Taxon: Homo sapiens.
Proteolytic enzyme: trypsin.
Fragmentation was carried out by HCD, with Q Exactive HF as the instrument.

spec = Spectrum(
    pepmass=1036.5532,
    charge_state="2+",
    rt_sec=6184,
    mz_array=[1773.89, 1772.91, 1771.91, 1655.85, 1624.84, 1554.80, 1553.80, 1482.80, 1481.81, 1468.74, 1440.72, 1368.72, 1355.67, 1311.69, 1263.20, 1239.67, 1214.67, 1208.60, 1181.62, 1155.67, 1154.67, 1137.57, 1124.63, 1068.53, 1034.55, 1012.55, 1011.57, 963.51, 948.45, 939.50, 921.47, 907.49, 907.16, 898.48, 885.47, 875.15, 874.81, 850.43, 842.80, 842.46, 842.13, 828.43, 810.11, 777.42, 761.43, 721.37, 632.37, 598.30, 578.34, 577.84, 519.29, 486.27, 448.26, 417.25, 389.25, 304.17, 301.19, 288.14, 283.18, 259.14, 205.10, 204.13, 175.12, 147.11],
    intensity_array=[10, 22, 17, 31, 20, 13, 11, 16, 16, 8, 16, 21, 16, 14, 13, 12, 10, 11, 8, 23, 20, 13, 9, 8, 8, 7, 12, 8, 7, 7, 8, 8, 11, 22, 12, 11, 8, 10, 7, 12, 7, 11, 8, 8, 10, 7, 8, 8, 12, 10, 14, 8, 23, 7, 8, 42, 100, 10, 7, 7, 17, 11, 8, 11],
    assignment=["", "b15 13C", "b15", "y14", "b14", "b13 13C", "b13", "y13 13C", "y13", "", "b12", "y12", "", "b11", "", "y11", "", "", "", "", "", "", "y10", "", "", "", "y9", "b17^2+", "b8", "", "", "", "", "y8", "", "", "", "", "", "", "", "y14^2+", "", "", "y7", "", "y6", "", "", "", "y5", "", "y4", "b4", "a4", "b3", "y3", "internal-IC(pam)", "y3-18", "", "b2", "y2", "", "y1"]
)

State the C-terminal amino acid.
Lysine [K].

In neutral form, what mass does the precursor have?
A neutral mass of 2071.092 Da follows from (m/z − 1.00728) × 2.

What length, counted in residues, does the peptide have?
Residues: 18.

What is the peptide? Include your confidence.
1. FGVIC(pam)LEDLIHEIAFPGK - very likely

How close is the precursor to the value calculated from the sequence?
Error in ppm: +5.1 (calculated m/z 1036.5479).